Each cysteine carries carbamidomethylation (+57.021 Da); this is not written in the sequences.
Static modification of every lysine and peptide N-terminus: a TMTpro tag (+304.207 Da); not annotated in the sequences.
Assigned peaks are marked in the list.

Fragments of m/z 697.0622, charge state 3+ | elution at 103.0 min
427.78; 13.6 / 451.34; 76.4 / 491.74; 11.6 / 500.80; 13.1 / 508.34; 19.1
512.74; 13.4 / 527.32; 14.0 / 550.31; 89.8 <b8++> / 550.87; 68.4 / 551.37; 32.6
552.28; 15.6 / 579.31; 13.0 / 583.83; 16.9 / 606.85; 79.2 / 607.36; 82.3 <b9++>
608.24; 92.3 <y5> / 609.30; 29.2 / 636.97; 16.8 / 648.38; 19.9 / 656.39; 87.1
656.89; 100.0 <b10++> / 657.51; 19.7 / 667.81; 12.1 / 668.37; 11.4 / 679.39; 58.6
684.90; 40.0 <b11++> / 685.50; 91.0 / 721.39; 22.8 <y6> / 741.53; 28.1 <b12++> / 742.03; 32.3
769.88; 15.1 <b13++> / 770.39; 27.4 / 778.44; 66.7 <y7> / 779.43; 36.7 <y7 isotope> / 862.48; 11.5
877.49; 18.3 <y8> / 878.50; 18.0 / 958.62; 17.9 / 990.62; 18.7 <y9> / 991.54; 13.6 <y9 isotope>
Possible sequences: {"AAPNLTQVLVGLGW(kyn)DAR": 0.35, "none of these": 0.65}

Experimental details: The biological source of the sample is Streptomyces formicae. Protein digestion was performed with trypsin. The peptide ions were fragmented by CID; the mass spectrometer was Orbitrap Eclipse. Fragment tolerance: 0.5 m/z.